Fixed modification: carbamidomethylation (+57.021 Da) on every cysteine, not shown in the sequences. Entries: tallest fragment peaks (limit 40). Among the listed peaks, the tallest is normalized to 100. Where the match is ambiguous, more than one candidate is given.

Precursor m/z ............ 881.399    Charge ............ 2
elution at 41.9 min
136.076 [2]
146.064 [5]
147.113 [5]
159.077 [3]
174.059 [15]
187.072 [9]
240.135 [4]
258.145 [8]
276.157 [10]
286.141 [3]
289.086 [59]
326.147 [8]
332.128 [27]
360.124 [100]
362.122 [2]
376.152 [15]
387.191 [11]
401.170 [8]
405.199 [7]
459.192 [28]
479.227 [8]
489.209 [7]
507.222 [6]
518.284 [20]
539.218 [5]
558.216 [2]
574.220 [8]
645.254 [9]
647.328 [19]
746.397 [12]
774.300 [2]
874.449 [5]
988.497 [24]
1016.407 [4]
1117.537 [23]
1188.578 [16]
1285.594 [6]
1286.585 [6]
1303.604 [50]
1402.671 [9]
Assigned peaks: y1 +K at 147.113 | y2 +E at 276.157 | y3 +E at 405.199 | y4 +L at 518.284 | y5 +E at 647.328 | y6 +V at 746.397 | y7 +Q at 874.449 | y8 +N at 988.497 | y9 +E at 1117.537 | y10 +A at 1188.578 | y11 +D at 1303.604 | y12 +V at 1402.671 | b1 +(ac)-M at 174.059 | b2 +D at 289.086 | b3 +A at 360.124 | b4 +V at 459.192 | b5 +D at 574.220 | b6 +A at 645.254 | b7 +E at 774.300 | b9 +NQ at 1016.407 | y2-H2O at 258.145 | y3-H2O at 387.191 | y11-H2O at 1285.594 | y11-NH3 at 1286.585 | a1 at 146.064 | a3 at 332.128 | int. DA-CO at 159.077 | int. DA at 187.072 | int. DAV at 286.141 | int. DAVD at 401.170
Suggested sequence: (ac)-MDAVDAENQVELEEK
Confidence: 99%
PTMs: acetylation on the N-terminus | Formula: C72H116N18O31S | Calculated mass: 1760.7775 Da | Bond coverage: 14 of 14 | Source protein: Short coiled-coil protein (SCOC, Q9UIL1) | Location: 83-97 | Observed mass: 1760.783 Da | Residues the ladder does not order: none

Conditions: Organism(s): Homo sapiens. Precursors were fragmented using HCD.